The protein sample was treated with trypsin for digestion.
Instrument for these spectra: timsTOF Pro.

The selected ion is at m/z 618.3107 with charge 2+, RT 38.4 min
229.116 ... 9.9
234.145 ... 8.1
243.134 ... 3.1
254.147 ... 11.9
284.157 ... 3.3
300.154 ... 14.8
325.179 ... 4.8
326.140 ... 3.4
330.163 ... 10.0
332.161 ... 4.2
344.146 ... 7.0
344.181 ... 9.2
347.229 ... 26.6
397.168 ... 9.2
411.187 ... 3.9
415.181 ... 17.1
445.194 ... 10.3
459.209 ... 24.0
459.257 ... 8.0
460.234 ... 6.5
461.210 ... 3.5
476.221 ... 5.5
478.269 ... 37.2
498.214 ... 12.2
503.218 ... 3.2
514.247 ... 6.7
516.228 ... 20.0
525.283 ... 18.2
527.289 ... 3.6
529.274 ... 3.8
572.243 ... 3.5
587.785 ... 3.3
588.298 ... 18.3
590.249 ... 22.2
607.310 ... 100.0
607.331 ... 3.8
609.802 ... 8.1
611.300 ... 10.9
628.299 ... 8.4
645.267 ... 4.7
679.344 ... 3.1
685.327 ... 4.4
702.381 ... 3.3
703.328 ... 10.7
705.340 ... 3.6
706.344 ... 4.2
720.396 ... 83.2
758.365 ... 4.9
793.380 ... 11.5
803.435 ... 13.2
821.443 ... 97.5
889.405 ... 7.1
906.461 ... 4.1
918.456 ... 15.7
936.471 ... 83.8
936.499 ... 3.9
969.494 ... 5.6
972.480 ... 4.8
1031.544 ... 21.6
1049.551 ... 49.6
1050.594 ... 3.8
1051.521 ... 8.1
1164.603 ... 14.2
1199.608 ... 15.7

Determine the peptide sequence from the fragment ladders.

The precursor appears at m/z 618.3107 with charge 2+; its neutral mass is 1234.607 Da.

The y ions, taken from the C-terminus, build up from water plus a proton (19.018):
y2 234.145: +215.127 = a gap, perhaps K + S
y3 347.229: +113.084 = L/I
y4 478.269: +131.040 = M
y5 607.310: +129.041 = E
y6 720.396: +113.086 = L/I
y7 821.443: +101.047 = T
y8 936.471: +115.028 = D
y9 1049.551: +113.080 = L/I
Whole peptide (MH+) minus the last y ion: 186.06 = a gap, perhaps W, or A + D, or E + G

b series | from N-terminus | start H+ (1.007):
b(n) 300.154: +299.147 = a gap, perhaps L/I + W
b(n) 415.181: +115.027 = D
b(n) 516.228: +101.047 = T
b(n) 758.365: +242.137 = a gap, perhaps E + L/I, or K + N
b(n) 889.405: +131.040 = M
From the last b ion up to MH+ less water: 328.20 = a gap, not read here

From these steps alone: [186.06]LDTLEML[215.127]. L stands for leucine or isoleucine, which have the same mass.

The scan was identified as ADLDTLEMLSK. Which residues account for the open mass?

The gap of 186.06 is AD, calculated 186.064.
The gap of 215.127 is SK, calculated 215.127.
Its calculated mass is 1234.612 Da, and the precursor gives 1234.607.

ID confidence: almost certain
Fragment matches:
DL internal: 229.116
y(2): 234.145
LE internal: 243.134
b(3): 300.154
LDT internal: 330.163
MLS internal: 332.161
DLD internal: 344.146
TLE internal: 344.181
y(3): 347.229
b(4)-H2O: 397.168
b(4): 415.181
DLDT internal: 445.194
DTLE internal: 459.209
y(8)-NH3++: 460.234
EMLS internal: 461.210
y(4): 478.269
b(5)-H2O: 498.214
b(5): 516.228
y(9)++: 525.283
y(5): 607.310
precursor-NH3++: 609.802
b(6)-H2O: 611.300
y(6)-H2O: 702.381
y(6): 720.396
b(7): 758.365
y(7)-H2O: 803.435
y(7): 821.443
b(8): 889.405
y(8)-H2O: 918.456
y(8): 936.471
y(9)-H2O: 1031.544
y(9): 1049.551
y(10): 1164.603